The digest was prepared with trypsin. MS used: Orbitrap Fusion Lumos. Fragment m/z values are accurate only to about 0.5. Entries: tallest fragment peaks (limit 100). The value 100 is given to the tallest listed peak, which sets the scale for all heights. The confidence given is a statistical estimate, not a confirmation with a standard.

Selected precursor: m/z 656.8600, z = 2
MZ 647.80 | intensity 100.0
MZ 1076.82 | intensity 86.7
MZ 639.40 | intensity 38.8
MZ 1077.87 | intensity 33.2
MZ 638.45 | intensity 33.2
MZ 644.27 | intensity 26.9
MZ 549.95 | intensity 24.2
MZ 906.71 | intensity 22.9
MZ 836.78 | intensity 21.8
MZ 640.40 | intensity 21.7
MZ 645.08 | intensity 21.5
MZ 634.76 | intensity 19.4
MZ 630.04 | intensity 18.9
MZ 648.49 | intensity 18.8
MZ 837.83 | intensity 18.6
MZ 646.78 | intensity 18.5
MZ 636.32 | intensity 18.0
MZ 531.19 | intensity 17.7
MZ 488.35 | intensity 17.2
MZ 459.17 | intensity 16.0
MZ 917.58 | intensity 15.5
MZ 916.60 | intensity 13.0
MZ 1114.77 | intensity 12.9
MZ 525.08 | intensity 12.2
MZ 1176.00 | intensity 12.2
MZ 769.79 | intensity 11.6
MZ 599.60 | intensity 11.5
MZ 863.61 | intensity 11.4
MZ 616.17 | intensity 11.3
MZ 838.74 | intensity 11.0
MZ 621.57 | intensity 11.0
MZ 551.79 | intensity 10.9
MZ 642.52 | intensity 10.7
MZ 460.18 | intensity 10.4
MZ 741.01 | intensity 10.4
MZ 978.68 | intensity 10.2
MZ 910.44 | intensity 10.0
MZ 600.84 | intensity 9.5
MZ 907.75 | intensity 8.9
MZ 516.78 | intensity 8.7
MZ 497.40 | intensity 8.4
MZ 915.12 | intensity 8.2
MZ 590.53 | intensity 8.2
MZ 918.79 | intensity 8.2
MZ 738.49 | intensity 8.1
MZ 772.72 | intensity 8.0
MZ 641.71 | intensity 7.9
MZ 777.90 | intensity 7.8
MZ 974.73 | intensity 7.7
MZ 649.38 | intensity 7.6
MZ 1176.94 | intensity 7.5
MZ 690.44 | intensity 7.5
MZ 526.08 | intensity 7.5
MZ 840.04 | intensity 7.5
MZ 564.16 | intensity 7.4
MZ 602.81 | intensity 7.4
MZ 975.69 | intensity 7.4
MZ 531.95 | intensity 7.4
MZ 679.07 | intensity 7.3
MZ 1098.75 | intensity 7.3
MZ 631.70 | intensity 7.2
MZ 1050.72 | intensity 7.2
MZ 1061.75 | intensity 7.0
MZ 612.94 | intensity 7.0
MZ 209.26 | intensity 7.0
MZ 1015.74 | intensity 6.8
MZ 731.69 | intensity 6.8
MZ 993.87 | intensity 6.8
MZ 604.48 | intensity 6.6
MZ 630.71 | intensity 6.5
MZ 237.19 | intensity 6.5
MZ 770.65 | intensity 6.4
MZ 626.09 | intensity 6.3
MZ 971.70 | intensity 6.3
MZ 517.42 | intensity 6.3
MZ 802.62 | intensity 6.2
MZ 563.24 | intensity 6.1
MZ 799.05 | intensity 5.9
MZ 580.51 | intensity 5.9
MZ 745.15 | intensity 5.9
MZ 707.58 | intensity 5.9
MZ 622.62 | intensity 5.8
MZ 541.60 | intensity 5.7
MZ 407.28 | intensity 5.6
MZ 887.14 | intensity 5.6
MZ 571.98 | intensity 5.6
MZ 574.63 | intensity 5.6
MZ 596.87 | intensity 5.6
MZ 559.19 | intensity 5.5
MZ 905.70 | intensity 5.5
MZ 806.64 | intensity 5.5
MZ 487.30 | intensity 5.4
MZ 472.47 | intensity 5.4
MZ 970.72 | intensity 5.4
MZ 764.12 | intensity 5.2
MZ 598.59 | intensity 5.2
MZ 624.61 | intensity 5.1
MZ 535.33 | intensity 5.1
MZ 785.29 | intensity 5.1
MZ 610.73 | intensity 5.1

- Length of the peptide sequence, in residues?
  The peptide is 12 residues long.

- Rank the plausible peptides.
  HVGIELTIDTSK
Confidence: firm

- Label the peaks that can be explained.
  a2	209.26
b2	237.19
b4	407.28
prec-H2O²⁺	647.80
b8	863.61
y8	906.71
y8 M+1	907.75
b9	978.68
b10-H2O	1061.75
y10	1076.82
y10 M+1	1077.87
y11	1176.00
y11 M+1	1176.94

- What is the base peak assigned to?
  The peak at m/z 647.80 comes from prec-H2O²⁺, that is, the whole peptide after loss of water.

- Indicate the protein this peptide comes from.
  Phospholipase A1 (SELMODRAFT_113737, D8SCT0), residues 321 to 332 (other genes whose proteins hold it: 1).

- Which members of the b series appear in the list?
  b2, b4, b8 and b9.